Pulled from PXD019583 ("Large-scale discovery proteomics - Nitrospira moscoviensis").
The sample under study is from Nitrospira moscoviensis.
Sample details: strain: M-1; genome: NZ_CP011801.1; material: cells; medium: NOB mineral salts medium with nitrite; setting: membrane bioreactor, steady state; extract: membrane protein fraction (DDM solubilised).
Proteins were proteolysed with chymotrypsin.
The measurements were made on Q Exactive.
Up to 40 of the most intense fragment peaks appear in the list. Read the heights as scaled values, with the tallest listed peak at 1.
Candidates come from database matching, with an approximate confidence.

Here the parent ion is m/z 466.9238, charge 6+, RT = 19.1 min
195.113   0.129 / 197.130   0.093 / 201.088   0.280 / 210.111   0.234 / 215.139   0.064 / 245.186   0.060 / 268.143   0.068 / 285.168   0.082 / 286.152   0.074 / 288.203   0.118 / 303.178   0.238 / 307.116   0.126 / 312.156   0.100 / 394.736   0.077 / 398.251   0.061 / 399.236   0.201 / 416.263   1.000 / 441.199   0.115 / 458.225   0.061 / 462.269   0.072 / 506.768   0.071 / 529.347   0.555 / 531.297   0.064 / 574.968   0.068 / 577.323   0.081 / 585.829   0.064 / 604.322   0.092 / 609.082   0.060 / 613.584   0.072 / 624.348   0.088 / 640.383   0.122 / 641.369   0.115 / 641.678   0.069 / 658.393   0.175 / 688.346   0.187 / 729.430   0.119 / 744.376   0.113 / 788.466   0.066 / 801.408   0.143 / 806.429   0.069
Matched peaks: 201.088: int(AE), 268.143: int(ER-H2O), 285.168: int(QR), 286.152: int(ER), 288.203: y2, 312.156: b3-NH3, 398.251: y3-H2O, 399.236: y3-NH3, 416.263: y3, 441.199: b4-NH3, 458.225: b4, 529.347: y4, 604.322: b16³⁺, 640.383: y5-H2O, 641.369: y5-NH3, 658.393: y5, 729.430: y6
Suggested sequence: KAEEAEKARLEQERAAKEAEIQRL [very likely]
Chemical formula: C117H202N38O41
Mass error: +3.6 ppm
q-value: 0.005
Source protein: OmpA-like domain-containing protein (NITMOv2_2507, A0A0K2GD97)
Location: 330-353
Protein's organism: Nitrospira moscoviensis
Precursor neutral mass: 2795.499 Da